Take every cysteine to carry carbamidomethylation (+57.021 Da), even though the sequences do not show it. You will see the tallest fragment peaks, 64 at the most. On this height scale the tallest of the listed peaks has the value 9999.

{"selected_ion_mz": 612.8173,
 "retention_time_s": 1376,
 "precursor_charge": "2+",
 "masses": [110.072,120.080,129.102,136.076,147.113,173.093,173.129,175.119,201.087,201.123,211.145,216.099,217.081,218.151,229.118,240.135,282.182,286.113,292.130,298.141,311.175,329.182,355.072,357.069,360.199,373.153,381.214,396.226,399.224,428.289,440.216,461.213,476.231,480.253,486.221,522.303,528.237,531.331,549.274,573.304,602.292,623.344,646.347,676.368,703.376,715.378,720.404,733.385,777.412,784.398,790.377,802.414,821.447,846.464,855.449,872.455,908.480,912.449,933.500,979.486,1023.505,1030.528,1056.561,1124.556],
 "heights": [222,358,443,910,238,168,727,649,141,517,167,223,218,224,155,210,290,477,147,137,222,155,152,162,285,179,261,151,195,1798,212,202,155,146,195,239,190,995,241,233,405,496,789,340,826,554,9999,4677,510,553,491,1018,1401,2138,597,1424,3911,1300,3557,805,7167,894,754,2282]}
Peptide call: GAYSISDAVSVR [high, 99%]
Elemental formula: C52H85N15O19; Theoretical neutral mass: 1223.6146 Da; Mass error: +4.4 ppm; Explained intensity: 24%; Backbone bonds with an ion: 6 of 11; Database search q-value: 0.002
Matched peaks: 733.385: y7 | 933.500: y9 | 846.464: y8 | 531.331: y5 | 136.076: Imm-Y | 646.347: y6 | 175.119: y1 | 715.378: y7-H2O | 292.130: b3

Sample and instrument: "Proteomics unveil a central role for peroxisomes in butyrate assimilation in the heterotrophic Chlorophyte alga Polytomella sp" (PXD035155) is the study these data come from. Biological source: Polytomella sp. SAG 198.80. The sample: strain: SAG 198.80; material: cells; medium: HBP medium with butyrate (1 gC/L); time: exponential growth phase. Cleaved with trypsin. Note that the instrument was Q Exactive HF.